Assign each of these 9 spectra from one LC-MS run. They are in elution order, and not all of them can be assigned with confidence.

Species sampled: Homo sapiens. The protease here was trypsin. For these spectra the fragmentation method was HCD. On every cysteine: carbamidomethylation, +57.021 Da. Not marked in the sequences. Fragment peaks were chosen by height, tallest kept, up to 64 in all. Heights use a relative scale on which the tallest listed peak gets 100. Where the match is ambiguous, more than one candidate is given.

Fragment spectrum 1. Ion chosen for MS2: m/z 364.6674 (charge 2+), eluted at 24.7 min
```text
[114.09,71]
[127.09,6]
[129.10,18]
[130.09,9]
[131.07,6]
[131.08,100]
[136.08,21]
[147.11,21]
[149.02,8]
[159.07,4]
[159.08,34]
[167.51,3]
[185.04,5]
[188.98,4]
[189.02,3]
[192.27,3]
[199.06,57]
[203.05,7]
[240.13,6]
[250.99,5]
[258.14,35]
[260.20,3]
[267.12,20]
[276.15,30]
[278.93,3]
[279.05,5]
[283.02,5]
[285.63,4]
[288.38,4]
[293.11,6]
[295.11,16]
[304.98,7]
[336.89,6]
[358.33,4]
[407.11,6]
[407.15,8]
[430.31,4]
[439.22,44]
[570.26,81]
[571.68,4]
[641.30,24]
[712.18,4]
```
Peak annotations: y1 = 147.11 | y2 = 276.15 | y3 = 439.22 | y4 = 570.26 | y4 2+ = 285.63 | y5 = 641.30 | b2 = 159.08 | y1-H2O = 129.10 | y1-NH3 = 130.09 | y2-H2O = 258.14 | a2 = 131.08 | MY-CO internal = 267.12 | YE internal = 293.11 | MY internal = 295.11 | imm Y = 136.08
Likeliest peptide: SAMYEK (prob. 0.99)

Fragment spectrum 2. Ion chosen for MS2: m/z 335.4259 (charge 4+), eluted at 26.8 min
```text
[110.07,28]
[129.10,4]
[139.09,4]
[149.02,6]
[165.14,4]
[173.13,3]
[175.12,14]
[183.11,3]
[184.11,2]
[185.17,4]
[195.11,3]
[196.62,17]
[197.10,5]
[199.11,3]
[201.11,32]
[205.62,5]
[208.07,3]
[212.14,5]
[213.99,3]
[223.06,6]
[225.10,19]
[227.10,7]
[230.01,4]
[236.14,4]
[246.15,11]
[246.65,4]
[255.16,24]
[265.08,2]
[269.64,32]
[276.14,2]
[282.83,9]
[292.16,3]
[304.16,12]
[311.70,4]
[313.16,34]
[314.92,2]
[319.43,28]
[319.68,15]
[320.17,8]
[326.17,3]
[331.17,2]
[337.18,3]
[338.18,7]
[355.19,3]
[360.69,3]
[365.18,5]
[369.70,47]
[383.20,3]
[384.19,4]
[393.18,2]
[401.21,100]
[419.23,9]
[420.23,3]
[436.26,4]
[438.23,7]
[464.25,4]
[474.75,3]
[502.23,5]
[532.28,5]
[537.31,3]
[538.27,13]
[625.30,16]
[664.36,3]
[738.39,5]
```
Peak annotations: y1 = 175.12 | y2 = 304.16 | y3 = 401.21 | y3 2+ = 201.11 | y4 = 538.27 | y4 2+ = 269.64 | y5 = 625.30 | y5 2+ = 313.16 | y6 = 738.39 | y6 2+ = 369.70 | y7 2+ = 419.23 | y9 2+ = 532.28 | y9 3+ = 355.19 | b2 = 276.14 | b4 = 502.23 | y3-H2O = 383.20 | y3-NH3 = 384.19 | y6-H2O 2+ = 360.69 | y8-H2O 2+ = 474.75 | b2-CH4SO = 212.14 | b4-CH4SO = 438.23 | b5-CH4SO = 537.31 | parent-CH4SO 4+ = 319.43 | parent-NH3 4+ = 331.17 | SH-CO internal = 197.10 | PE-CO internal = 199.11 | SH internal = 225.10 | PE internal = 227.10 | LSH-H2O internal = 320.17 | PEV internal = 326.17 | LSH internal = 338.18 | imm H = 110.07 | parent-CH4SO 4+ isotope = 319.68
Likeliest peptide: M[Oxidation]KPEVLSHPER (prob. 0.99)

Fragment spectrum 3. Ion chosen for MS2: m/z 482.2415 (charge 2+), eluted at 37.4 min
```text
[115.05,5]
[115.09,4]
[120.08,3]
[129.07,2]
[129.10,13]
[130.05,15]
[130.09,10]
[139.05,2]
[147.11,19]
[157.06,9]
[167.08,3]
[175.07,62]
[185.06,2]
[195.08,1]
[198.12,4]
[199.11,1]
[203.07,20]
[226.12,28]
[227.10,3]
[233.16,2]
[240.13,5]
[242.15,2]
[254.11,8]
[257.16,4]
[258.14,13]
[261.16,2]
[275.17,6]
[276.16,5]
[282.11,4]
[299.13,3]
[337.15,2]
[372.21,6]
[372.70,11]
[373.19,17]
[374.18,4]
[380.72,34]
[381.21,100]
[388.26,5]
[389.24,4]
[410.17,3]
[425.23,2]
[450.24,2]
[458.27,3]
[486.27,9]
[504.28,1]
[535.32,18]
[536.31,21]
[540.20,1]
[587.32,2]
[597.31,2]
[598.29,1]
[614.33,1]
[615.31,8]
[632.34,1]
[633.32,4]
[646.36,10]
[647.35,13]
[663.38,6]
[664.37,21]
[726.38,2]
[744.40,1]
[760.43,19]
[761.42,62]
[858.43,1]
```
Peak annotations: y1 = 147.11 | y2 = 276.16 | y3 = 389.24 | y4 = 536.31 | y5 = 664.37 | y6 = 761.42 | y6 2+ = 381.21 | b2 = 203.07 | y1-H2O = 129.10 | y1-NH3 = 130.09 | y2-H2O = 258.14 | y5-NH3 = 647.35 | y6-NH3 2+ = 372.70 | b2-H2O = 185.06 | b3-H2O = 282.11 | b4-H2O = 410.17 | a2 = 175.07 | PQ-CO internal = 198.12 | PQ internal = 226.12 | FL-CO internal = 233.16 | FL internal = 261.16 | PQF internal = 373.19 | PQFL internal = 486.27 | PQFLQ[Deamidated] internal = 615.31 | imm F = 120.08
Likeliest peptide: DSPQFLQ[Deamidated]K (prob. 0.55) or DSPQ[Deamidated]FLQK (prob. 0.40)

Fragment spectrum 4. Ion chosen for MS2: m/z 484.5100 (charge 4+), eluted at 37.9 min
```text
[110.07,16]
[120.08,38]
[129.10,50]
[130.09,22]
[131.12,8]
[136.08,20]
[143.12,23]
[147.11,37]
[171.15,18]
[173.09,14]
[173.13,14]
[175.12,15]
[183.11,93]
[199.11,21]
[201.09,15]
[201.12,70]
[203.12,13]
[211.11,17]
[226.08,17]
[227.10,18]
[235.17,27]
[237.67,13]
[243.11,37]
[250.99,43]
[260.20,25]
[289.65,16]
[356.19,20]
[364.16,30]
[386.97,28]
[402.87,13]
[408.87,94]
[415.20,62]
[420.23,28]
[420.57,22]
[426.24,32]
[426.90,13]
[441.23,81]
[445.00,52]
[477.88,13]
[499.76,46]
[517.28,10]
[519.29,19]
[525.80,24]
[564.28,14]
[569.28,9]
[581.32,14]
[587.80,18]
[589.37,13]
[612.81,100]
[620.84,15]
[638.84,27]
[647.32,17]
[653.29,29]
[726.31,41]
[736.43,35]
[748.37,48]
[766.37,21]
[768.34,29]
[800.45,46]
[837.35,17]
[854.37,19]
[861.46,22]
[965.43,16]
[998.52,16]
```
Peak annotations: y1 = 147.11 | y2 = 260.20 | y5 = 647.32 | y6 = 748.37 | y7 = 861.46 | y8 = 998.52 | y8 2+ = 499.76 | y9 2+ = 564.28 | y10 2+ = 612.81 | y10 3+ = 408.87 | y1-NH3 = 130.09 | a1 = 129.10 | PEH internal = 364.16 | imm H = 110.07
Likeliest peptide: [Carbamyl]-LLGREVPEHITEEELK (prob. 0.99)

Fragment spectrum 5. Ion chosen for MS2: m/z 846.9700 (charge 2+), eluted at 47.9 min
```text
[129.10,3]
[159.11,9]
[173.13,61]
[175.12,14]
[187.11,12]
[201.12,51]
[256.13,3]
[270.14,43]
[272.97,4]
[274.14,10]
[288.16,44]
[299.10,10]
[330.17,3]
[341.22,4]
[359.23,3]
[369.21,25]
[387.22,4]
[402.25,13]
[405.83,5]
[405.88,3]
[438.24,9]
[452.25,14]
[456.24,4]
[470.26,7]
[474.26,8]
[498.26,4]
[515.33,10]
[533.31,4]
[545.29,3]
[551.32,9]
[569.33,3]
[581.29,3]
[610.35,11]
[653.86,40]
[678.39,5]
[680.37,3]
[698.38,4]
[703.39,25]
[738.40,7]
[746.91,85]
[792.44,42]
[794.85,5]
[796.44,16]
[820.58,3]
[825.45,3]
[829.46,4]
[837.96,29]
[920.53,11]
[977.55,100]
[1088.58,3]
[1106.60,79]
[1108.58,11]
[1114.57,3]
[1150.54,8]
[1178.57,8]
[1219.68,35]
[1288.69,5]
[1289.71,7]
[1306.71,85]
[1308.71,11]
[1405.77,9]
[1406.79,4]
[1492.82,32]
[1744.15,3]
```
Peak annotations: y1 = 175.12 | y3 = 402.25 | y4 = 515.33 | y5 = 678.39 | y6 = 792.44 | y7 = 920.53 | y8 = 977.55 | y9 = 1106.60 | y10 = 1219.68 | y10 2+ = 610.35 | y11 = 1306.71 | y11 2+ = 653.86 | y12 = 1405.77 | y12 2+ = 703.39 | y13 = 1492.82 | y13 2+ = 746.91 | y14 2+ = 796.44 | b2 = 201.12 | b3 = 288.16 | b4 = 387.22 | b5 = 474.26 | y9-H2O = 1088.58 | y9-NH3 2+ = 545.29 | y11-H2O = 1288.69 | y13-NH3 2+ = 738.40 | b3-H2O = 270.14 | b4-H2O = 369.21 | b5-H2O = 456.24 | b6-H2O = 569.33 | b7-H2O = 698.38 | b11-NH3 2+ = 581.29 | a2 = 173.13 | a4 = 359.23 | parent-H2O 2+ = 837.96 | VS-CO internal = 159.11 | VS internal = 187.11 | SVS-H2O internal = 256.13 | SVS internal = 274.14 | SLE internal = 330.17 | LLN internal = 341.22 | y11-H2O isotope = 1289.71
Likeliest peptide: TVSVSLEGKNYLLNR (prob. 0.99)

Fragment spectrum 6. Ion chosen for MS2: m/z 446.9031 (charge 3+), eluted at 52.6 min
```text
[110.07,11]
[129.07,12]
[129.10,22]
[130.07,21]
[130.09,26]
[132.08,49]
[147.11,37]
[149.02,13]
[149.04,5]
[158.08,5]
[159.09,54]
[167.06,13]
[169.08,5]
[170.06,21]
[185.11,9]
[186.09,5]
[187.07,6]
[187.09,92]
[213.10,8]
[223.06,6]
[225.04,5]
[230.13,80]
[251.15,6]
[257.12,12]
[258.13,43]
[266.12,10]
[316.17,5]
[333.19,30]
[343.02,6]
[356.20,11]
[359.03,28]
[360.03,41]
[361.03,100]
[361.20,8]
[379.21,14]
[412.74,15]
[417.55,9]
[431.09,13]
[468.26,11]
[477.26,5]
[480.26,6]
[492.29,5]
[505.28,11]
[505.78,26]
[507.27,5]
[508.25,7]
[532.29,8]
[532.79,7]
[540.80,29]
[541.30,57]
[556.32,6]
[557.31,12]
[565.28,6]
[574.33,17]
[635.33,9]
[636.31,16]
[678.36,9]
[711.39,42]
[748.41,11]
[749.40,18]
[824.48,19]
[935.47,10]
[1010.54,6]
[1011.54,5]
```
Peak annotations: y1 = 147.11 | y2 = 333.19 | y4 = 574.33 | y5 = 711.39 | y5 2+ = 356.20 | y6 = 824.48 | y6 2+ = 412.74 | y7 2+ = 477.26 | y8 = 1010.54 | y8 2+ = 505.78 | y9 2+ = 541.30 | y9 3+ = 361.20 | b2 = 258.13 | y1-H2O = 129.10 | y1-NH3 = 130.09 | y2-NH3 = 316.17 | y4-H2O = 556.32 | y4-NH3 = 557.31 | a2 = 230.13 | AG internal = 129.07 | GQ[Deamidated] internal = 187.07 | LH internal = 251.15 | HQ internal = 266.12 | LHQ internal = 379.21 | LHQL internal = 492.29 | Q[Deamidated]LHQ internal = 508.25 | imm H = 110.07 | imm W = 159.09
Likeliest peptide: AWAGQ[Deamidated]LHQLWK (prob. 0.99)

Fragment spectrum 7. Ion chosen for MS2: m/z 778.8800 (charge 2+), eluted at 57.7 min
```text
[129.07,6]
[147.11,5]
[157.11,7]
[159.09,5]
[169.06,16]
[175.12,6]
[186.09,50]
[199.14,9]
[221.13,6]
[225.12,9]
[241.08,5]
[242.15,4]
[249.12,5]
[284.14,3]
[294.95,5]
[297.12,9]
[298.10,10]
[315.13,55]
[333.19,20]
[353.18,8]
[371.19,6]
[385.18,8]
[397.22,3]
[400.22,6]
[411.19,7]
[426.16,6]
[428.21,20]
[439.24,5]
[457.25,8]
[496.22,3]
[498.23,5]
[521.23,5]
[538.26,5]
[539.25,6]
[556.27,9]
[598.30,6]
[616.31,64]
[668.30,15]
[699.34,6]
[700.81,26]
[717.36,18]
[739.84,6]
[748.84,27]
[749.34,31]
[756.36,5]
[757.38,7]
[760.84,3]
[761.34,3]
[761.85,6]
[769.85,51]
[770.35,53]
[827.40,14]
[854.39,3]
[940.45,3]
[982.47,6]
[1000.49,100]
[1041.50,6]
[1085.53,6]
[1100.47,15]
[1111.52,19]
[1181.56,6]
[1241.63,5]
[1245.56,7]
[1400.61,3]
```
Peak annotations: y1 = 147.11 | y2 = 333.19 | y5 = 616.31 | y6 = 717.36 | y8 = 1000.49 | y10 = 1241.63 | b2 = 186.09 | b3 = 315.13 | b4 = 428.21 | b5 = 556.27 | b8 = 940.45 | y5-H2O = 598.30 | y6-H2O = 699.34 | y8-H2O = 982.47 | y9-NH3 = 1111.52 | b2-NH3 = 169.06 | b3-H2O = 297.12 | b3-NH3 = 298.10 | b4-NH3 = 411.19 | b5-H2O = 538.26 | b5-NH3 = 539.25 | a4 = 400.22 | LQ internal = 242.15 | PW internal = 284.14 | QEL-H2O internal = 353.18 | QEL internal = 371.19 | PWTPAD internal = 668.30 | imm W = 159.09
Likeliest peptide: GQELQPWTPADWK via the M+1 peak (prob. 0.90)

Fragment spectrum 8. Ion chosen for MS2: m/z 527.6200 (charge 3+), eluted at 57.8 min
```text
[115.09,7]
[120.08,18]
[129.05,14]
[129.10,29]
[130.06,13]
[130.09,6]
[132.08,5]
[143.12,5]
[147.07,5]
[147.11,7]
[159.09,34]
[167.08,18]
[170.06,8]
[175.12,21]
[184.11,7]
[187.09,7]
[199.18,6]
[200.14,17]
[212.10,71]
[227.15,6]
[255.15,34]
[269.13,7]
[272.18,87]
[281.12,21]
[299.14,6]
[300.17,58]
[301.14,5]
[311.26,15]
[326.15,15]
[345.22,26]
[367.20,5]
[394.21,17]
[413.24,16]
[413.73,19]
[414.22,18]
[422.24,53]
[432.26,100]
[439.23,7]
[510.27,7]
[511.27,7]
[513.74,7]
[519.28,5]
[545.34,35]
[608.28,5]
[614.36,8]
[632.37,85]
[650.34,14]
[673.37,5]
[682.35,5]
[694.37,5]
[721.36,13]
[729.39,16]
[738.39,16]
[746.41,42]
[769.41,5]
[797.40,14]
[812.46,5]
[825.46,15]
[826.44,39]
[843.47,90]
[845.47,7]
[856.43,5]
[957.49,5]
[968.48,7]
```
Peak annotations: y1 = 175.12 | y3 = 345.22 | y4 = 432.26 | y5 = 545.34 | y6 = 632.37 | y7 = 746.41 | y8 = 843.47 | y8 2+ = 422.24 | b2 = 300.17 | b7 = 738.39 | y6-H2O = 614.36 | y7-NH3 = 729.39 | y8-H2O = 825.46 | y8-NH3 = 826.44 | y8-H2O 2+ = 413.24 | y8-NH3 2+ = 413.73 | y10-NH3 2+ = 519.28 | b7-NH3 = 721.36 | a2 = 272.18 | PN-CO internal = 184.11 | PN internal = 212.10 | GPN internal = 269.13 | PNS-H2O internal = 281.12 | PNS internal = 299.14 | NPN internal = 326.15 | imm W = 159.09
Likeliest peptide: WLIGGPNPNSLSGIR (prob. 0.90)

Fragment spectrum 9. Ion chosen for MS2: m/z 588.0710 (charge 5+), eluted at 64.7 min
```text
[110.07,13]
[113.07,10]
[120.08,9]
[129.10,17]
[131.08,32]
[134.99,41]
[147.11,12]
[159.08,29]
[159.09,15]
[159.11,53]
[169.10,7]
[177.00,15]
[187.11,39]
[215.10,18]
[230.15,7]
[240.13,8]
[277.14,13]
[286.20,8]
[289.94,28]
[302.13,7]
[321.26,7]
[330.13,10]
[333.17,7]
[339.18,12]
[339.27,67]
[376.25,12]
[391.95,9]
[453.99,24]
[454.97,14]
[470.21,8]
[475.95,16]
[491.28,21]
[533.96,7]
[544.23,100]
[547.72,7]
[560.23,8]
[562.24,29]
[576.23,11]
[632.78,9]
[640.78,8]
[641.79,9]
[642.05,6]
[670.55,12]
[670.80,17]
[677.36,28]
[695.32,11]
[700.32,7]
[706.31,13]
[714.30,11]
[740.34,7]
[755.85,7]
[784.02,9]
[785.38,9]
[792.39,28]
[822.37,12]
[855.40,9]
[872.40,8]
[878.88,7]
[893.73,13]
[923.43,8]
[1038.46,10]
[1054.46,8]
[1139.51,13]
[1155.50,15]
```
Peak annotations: y1 = 147.11 | y3 = 376.25 | y4 = 491.28 | y5 = 677.36 | y5 2+ = 339.18 | y6 = 792.39 | y7 = 923.43 | y8 = 1038.46 | y9 = 1139.51 | y13 2+ = 785.38 | y18 3+ = 740.34 | y19 3+ = 784.02 | y20 3+ = 822.37 | y21 3+ = 855.40 | y22 3+ = 893.73 | b2 = 159.08 | y1-H2O = 129.10 | b3-H2O = 240.13 | a2 = 131.08 | a3 = 230.15 | SVD internal = 302.13 | DVD internal = 330.13 | imm H = 110.07 | imm F = 120.08 | imm W = 159.09
Likeliest peptide: ASVDVDMHM[Oxidation]DLHGLFITDMDWDTKK (prob. 0.50) or ASVDVDM[Oxidation]HMDLHGLFITDMDWDTKK (prob. 0.45)